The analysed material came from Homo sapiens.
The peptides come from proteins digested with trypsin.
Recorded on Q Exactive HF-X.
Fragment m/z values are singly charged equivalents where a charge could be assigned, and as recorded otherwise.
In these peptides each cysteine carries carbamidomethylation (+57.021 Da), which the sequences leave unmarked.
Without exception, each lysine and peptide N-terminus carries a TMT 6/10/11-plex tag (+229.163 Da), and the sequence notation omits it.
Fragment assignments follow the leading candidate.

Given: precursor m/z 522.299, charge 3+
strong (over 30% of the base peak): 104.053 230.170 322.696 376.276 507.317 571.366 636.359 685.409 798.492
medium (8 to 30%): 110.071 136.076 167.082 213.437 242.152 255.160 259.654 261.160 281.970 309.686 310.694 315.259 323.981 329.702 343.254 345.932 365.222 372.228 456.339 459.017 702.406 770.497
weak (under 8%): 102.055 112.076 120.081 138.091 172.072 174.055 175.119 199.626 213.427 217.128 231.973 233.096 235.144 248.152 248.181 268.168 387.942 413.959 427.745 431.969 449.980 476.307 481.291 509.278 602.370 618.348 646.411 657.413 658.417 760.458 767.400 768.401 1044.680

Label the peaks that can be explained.
376.276 is y1 +K; 507.317 is y2 +M; 636.359 is y3 +E; 767.400 is y4 +M; 343.254 is b1 +I; 456.339 is b2 +L; 571.366 is b3 +D; 685.409 is b4 +N; 798.492 is b5 +L; 618.348 is y3-H2O; 315.259 is a1; 657.413 is a4; 770.497 is a5; 102.055 is immonium E; 104.053 is immonium M; 230.170 is cleaved tag

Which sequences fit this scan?
ILDNLMEMK, probability 99%

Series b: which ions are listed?
b1, b2, b3, b4 and b5.

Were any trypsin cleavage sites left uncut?
No missed sites.

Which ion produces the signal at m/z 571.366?
The peak at m/z 571.366 is b3: the first 3 residues (ILD), charge 1+.